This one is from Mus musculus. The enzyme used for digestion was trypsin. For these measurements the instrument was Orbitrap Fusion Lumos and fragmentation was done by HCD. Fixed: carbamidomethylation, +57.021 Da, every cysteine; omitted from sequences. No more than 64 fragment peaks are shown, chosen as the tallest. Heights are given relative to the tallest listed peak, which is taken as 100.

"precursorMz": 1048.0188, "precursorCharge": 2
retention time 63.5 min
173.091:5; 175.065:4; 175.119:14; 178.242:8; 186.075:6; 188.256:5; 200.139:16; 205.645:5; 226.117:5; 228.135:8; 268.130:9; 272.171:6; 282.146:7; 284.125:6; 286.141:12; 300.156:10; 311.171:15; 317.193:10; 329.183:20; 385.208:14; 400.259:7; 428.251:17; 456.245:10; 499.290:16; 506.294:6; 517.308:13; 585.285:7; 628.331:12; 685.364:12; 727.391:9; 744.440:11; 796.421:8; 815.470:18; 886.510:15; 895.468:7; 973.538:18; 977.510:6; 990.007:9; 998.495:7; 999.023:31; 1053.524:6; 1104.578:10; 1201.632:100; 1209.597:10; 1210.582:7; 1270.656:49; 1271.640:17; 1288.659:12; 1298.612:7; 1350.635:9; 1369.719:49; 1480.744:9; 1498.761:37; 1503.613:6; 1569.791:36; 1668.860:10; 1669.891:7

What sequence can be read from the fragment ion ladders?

The neutral mass is 2094.023 Da for the 2+ precursor at m/z 1048.0188.

Here is the y series, read from the C-terminus and starting from water plus a proton (19.018):
y1 175.119: +156.101 = R
y3 317.193: +142.074 = possibly A + A
y5 517.308: +200.115 = possibly L/I + S, or T + V
y7 744.440: +227.132 = possibly A + R, or L/I + N, or Q + V
y8 815.470: +71.030 = A
y9 886.510: +71.040 = A
y10 973.538: +87.028 = S
y11 1104.578: +131.040 = M
y12 1201.632: +97.054 = P
Interval from the last y ion to the full peptide (MH+): 893.40 = an open gap

b series, N-terminal end first, starting from the mass of a proton (1.007):
b2 200.139: +199.132 = possibly A + K
b3 329.183: +129.044 = E
b4 428.251: +99.068 = V
b5 499.290: +71.039 = A
b6 628.331: +129.041 = E
b7 727.391: +99.060 = V

Across the two ladders, b 727.391 to the complement of y 1201.632: 167.01 = S(+79.97)

So far the sequence reads [199.132]EVAEVS(ph)PMSAA[227.132][200.115][142.074]R, with masses in place of the unread parts.

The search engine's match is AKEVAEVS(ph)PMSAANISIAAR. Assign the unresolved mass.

199.132 Da is AK, whose residues add up to 199.132.
227.132 Da is NI, whose residues add up to 227.127.
200.115 Da is SI, whose residues add up to 200.116.
142.074 Da is AA, whose residues add up to 142.074.
Peptide mass: 2094.018 Da (calculated).

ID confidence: high
What each peak is: 175.119: y1, 200.139: b2, 228.135: int. NI, 282.146: int. EVA-H2O, 300.156: int. EVA, 311.171: b3-H2O, 317.193: y3, 329.183: b3, 428.251: b4, 499.290: b5, 517.308: y5, 628.331: b6, 685.364: y14-H3PO4 2+, 727.391: b7, 744.440: y7, 796.421: b8-H3PO4, 815.470: y8, 886.510: y9, 973.538: y10, 999.023: precursor-H3PO4 2+, 1104.578: y11, 1201.632: y12, 1270.656: y13-H3PO4, 1350.635: y13-H2O, 1369.719: y14-H3PO4, 1480.744: b15-H3PO4, 1498.761: y15-H3PO4, 1569.791: y16-H3PO4, 1668.860: y17-H3PO4